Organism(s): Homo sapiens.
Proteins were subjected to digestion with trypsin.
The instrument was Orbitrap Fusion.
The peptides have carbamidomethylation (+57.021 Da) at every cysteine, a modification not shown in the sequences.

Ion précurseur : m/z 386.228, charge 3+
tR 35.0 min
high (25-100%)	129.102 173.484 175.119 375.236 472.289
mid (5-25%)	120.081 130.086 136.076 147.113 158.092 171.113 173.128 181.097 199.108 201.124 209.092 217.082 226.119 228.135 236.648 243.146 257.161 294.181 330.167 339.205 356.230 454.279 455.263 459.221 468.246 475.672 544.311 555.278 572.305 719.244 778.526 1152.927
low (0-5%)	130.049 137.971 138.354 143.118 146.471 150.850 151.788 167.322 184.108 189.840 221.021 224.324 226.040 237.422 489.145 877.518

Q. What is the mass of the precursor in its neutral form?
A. Result 1155.662 Da; calc: (m/z − 1.00728) × 3.

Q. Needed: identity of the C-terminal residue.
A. It is arginine (R).

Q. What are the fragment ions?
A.
175.119: y1
375.236: y3
472.289: y4
236.648: y4++
243.146: b2
459.221: b4
572.305: b5
158.092: y1-NH3
257.161: y2-NH3
454.279: y4-H2O
455.263: y4-NH3
228.135: y4-NH3++
226.119: b2-NH3
555.278: b5-NH3
544.311: a5
171.113: int. PT-CO
173.128: int. TV-CO
181.097: int. PT-H2O
199.108: int. PT
201.124: int. TV
217.082: int. SE
330.167: int. SEL

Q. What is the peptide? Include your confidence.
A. NKSELLPTVR (high)

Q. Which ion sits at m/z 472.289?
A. What appears at m/z 472.289 is y4, namely the last 4 residues (PTVR), charge 1+.